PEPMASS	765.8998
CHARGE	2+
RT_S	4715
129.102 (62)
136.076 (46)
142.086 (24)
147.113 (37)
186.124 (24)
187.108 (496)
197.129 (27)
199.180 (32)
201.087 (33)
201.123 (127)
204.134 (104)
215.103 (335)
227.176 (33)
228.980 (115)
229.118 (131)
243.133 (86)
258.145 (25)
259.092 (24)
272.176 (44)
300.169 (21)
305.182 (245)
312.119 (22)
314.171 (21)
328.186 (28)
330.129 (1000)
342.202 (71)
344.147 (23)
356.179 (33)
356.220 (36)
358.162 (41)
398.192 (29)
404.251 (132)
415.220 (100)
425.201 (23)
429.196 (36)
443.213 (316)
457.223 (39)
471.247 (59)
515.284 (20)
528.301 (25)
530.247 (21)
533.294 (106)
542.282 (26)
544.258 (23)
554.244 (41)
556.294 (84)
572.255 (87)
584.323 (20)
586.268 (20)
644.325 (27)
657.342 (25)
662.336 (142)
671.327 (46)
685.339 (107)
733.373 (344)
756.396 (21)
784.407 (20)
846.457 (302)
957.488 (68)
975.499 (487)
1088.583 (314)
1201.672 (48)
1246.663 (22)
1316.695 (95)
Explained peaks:
- 330.129: b(3)
- 187.108: a(2)
- 975.499: y(9)
- 733.373: y(7)
- 215.103: b(2)
- 443.213: b(4)
- 1088.583: y(10)
- 846.457: y(8)
- 305.182: y(3)
- 662.336: y(6)
- 404.251: y(4)
- 229.118: DL internal
- 201.123: VT internal
- 685.339: b(6)
- 533.294: y(5)
- 204.134: y(2)
- 415.220: y(8)-17^2+
- 1316.695: y(12)
- 243.133: LE internal
- 556.294: b(5)
- 342.202: DLL internal
- 957.488: y(9)-18
- 129.102: y(1)-18
- 471.247: DLLE internal
- 1201.672: y(11)
- 358.162: EEV internal
- 147.113: y(1)
- 429.196: AEEV internal
- 356.220: LLE internal
- 227.176: LL internal
- 201.087: AE internal
- 199.180: LL-28 internal
- 328.186: VDL internal
- 644.325: y(6)-18
- 258.145: VTG internal
- 528.301: a(5)
- 657.342: a(6)
- 186.124: y(2)-18
- 259.092: EE internal
- 425.201: b(4)-18
- 312.119: b(3)-18
- 314.171: EIA internal
- 515.284: y(5)-18
Peptide candidates:
  DVDLLEIAEEVTGK	very strong
Modified residues: none
Elemental formula: C66H111N15O26
Calculated monoisotopic mass: 1529.7825 Da
Error: +1.7 ppm
Intensity explained: 89%
Bonds covered: 12 of 13
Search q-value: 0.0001
Neutral mass: 1529.785 Da

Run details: Recorded for this sample: organism: Metallosphaera javensis; material: whole cells; treatment: none (host monoculture). Cleaved with trypsin. Tandem mass spectra were obtained on Orbitrap Exploris 480 by means of HCD fragmentation.